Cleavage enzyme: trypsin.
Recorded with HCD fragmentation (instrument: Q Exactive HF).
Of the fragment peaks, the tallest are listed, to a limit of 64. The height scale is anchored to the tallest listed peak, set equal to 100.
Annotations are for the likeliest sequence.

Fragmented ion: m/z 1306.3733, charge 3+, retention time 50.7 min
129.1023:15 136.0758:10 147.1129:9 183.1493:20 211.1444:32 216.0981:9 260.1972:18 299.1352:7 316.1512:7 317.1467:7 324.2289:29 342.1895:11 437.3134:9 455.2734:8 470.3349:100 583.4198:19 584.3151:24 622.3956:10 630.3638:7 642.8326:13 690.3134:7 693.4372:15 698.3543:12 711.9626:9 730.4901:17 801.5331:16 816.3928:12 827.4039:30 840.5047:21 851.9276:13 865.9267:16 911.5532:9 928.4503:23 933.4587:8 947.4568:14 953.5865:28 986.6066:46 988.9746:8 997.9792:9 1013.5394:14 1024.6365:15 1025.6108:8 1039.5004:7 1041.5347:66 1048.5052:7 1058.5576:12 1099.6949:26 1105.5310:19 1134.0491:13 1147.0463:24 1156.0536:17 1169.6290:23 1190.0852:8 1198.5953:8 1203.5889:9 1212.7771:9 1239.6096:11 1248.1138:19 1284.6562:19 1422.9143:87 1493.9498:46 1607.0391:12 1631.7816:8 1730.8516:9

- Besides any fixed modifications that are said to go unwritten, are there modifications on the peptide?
  No modifications to list.

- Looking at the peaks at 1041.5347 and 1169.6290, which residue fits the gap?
  The observed gap, 128.0943, agrees with the residue mass of lysine (K), 128.0950.

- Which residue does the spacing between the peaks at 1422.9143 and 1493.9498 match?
  A residue mass of 71.0371, that of alanine (A), matches the observed gap of 71.0355.

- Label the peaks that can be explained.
  y(1)-H2O: 129.1023
immonium Y: 136.0758
y(1): 147.1129
PL-CO internal: 183.1493
PL internal: 211.1444
TN internal: 216.0981
y(2): 260.1972
TTN-H2O internal: 299.1352
SEV internal: 316.1512
TTN internal: 317.1467
PLL internal: 324.2289
b(3): 342.1895
PLLL internal: 437.3134
b(4): 455.2734
y(4): 470.3349
y(5): 583.4198
b(5): 584.3151
PLLLGQ internal: 622.3956
b(11)^2+: 642.8326
b(6): 698.3543
y(13)^2+: 711.9626
y(6): 730.4901
y(7): 801.5331
b(14)^2+: 816.3928
b(7): 827.4039
b(15)^2+: 865.9267
b(8): 928.4503
b(16)^2+: 947.4568
y(18)-NH3^2+: 953.5865
y(9): 986.6066
b(17)-H2O^2+: 988.9746
b(17)^2+: 997.9792
a(9): 1013.5394
b(18)-H2O^2+: 1039.5004
b(9): 1041.5347
b(18)^2+: 1048.5052
y(10): 1099.6949
b(19)^2+: 1105.5310
b(20)-H2O^2+: 1147.0463
b(20)^2+: 1156.0536
b(10): 1169.6290
b(21)-H2O^2+: 1203.5889
y(11): 1212.7771
b(22)-NH3^2+: 1239.6096
b(22)^2+: 1248.1138
b(11): 1284.6562
y(13): 1422.9143
y(14): 1493.9498
y(15): 1607.0391
b(14): 1631.7816
b(15): 1730.8516

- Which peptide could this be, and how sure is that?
  ANRLENETLKDMSEVYTTNTIAPLLLGQAFLPLLK, secure, 99%

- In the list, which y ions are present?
  y1, y2, y4, y5, y6, y7, y9, y10, y11, y13, y14 and y15.

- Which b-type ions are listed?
  b3, b4, b5, b6, b7, b8, b9, b10, b11, b14, b15, b16, b17, b18, b19, b20 and b22.